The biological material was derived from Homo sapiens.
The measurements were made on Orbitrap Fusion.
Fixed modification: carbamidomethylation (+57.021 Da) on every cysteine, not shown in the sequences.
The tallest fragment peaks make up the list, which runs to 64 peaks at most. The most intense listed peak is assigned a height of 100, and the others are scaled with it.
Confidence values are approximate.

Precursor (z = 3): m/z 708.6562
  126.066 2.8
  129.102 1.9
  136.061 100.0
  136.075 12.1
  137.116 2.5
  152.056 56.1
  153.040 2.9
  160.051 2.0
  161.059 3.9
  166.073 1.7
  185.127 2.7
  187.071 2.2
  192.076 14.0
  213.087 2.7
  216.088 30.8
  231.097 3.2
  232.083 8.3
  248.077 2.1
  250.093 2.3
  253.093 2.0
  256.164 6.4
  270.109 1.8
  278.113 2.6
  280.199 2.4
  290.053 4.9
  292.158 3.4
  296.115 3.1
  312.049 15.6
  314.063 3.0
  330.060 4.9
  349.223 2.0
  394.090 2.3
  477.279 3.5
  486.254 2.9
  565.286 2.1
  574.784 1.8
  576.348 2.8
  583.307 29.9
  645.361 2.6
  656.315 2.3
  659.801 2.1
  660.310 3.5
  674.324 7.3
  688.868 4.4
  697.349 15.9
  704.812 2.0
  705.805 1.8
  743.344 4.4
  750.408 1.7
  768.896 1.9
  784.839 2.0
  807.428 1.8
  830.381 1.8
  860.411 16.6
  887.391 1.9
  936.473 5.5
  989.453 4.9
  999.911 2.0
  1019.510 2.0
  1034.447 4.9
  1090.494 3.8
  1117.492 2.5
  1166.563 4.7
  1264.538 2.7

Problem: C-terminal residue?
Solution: Arginine (R).

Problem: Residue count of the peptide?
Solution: 18 amino acid residues.

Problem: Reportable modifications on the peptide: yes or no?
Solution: Yes, the peptide has a heavy SILAC label on R1, phosphorylation on S3 and a heavy SILAC label on R18.

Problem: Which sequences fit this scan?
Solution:
  R(+10.01)IS(+79.97)QVSSGETEYNPTEAR(+10.01) [99%]

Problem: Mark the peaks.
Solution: 136.08 (Imm-Y) | 185.13 (y1) | 256.16 (y2) | 280.20 (b2) | 292.16 (y5(2+)) | 349.22 (b3-98) | 477.28 (b4-98) | 486.25 (y4) | 576.35 (b5-98) | 583.31 (y5) | 656.32 (b5-18) | 674.32 (b5) | 697.35 (y6) | 743.34 (b6-18) | 750.41 (b7-98) | 807.43 (b8-98) | 830.38 (b7-18) | 860.41 (y7) | 887.39 (b8-18) | 936.47 (b9-98) | 989.45 (y8) | 1034.45 (b9) | 1090.49 (y9) | 1117.49 (b10-18) | 1166.56 (b11-98) | 1264.54 (b11)

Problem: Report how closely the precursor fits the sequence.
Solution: Computed m/z 708.6551, giving +1.5 ppm error.

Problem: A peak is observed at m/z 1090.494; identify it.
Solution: The identity of the m/z 1090.494 peak is y9: the last 9 residues (TEYNPTEAR), charge 1+.